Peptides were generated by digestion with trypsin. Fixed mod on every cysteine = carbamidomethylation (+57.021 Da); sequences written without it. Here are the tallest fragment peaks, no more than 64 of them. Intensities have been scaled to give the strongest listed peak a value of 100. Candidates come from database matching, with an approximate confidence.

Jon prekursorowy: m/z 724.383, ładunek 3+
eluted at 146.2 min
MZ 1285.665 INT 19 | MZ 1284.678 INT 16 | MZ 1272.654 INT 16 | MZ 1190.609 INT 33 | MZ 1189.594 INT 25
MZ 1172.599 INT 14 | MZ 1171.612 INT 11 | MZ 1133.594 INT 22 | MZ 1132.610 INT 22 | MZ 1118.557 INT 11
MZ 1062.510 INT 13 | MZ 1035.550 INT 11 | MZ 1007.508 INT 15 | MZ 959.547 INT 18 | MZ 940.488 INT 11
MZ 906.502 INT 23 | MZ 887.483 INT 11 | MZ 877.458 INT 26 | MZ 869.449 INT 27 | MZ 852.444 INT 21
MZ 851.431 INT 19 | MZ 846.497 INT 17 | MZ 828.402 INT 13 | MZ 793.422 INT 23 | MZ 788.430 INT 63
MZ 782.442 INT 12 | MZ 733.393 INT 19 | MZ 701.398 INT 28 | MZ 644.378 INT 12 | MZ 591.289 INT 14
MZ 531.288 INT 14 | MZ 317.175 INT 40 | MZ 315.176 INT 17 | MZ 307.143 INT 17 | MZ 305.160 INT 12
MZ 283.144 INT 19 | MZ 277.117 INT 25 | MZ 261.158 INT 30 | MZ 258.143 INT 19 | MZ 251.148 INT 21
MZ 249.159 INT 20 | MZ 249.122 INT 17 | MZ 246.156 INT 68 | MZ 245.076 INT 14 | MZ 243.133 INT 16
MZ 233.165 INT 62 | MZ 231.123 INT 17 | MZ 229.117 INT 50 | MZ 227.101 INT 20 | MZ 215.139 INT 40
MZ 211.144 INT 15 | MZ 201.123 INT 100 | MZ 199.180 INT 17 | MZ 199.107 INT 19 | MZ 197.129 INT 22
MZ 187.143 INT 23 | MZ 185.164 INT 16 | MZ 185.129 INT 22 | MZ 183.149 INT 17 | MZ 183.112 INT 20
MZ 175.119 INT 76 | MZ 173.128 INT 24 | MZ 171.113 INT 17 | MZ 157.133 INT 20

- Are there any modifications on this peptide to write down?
  No reportable modification.

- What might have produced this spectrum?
  IFEVDKHIACAVSGLVADAR - 0.99

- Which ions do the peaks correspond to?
  175.12 = y1, 246.16 = y2, 788.43 = y8, 233.17 = a2, 261.16 = b2, 701.40 = y7, 869.45 = b7, 1189.59 = y12, 851.43 = b7-18, 258.14 = internal AVS, 1285.67 = y13-17, 1284.68 = y13-18, 531.29 = y5, 644.38 = y6, 887.48 = y9, 1118.56 = y11, 1035.55 = b9-18

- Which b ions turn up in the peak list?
  b2 and b7.

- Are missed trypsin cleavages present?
  1 in total, after K6.

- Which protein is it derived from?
  Proteasome subunit alpha type (A0A3Q0KE53), residues 67 to 86.

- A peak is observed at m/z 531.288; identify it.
  The ion y5 gives the peak at m/z 531.288; it corresponds to the last 5 residues (VADAR), charge 1+.